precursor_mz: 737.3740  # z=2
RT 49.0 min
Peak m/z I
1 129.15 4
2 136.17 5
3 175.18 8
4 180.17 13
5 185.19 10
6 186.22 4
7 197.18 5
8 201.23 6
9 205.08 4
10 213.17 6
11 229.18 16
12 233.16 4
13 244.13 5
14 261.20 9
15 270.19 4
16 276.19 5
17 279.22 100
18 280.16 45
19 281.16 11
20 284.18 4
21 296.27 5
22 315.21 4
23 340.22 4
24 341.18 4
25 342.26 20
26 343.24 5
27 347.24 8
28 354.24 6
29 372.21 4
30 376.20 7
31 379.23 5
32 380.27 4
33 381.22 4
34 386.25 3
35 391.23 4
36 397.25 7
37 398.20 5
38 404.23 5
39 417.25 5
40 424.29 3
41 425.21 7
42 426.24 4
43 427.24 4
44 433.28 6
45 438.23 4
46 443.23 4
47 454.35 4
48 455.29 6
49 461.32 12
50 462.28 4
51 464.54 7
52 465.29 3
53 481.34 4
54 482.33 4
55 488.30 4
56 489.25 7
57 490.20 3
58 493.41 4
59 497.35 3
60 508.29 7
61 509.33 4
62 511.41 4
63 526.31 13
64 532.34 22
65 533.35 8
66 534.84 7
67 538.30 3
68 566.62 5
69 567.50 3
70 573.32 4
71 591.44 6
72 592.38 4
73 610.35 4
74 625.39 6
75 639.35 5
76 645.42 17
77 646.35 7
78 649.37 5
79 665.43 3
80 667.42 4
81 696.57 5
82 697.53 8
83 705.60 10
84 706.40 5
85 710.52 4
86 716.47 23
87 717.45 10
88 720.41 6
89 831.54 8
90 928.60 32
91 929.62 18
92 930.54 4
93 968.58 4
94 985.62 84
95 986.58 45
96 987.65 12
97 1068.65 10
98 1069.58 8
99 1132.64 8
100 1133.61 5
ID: LDLM[Oxidation]GPDALANATR, probability 99%
Elemental formula: C61H104N18O22S
Calculated monoisotopic mass: 1472.7293 Da
Matched intensity: 41%
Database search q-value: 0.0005
Stretches of unproven order: L1-D2
Peak labels: 175.18 (y1) | 276.19 (y2) | 347.24 (y3) | 461.32 (y4) | 532.34 (y5) | 645.42 (y6) | 716.47 (y7) | 831.54 (y8) | 928.60 (y9) | 985.62 (y10) | 1132.64 (y11) | 229.18 (b2) | 342.26 (b3) | 489.25 (b4) | 968.58 (y10-NH3) | 625.39 (b6-H2O) | 201.23 (a2) | 462.28 (y4 iso1) | 533.35 (y5 iso1) | 646.35 (y6 iso1) | 717.45 (y7 iso1) | 929.62 (y9 iso1) | 986.58 (y10 iso1) | 1133.61 (y11 iso1)

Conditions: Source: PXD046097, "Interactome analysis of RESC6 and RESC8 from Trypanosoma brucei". Sample source (organism): Trypanosoma brucei. Conditions of this sample: strain: procyclic form 29-13; material: mitochondrial extract; extract: streptavidin pulldown of biotinylated proteins; genotype: RESC8-TurboID, RESC14 RNAi. For digestion, trypsin was used. The instrument in this experiment was Orbitrap Fusion Lumos; ions were fragmented by HCD. Fragment tolerance: 0.5 m/z.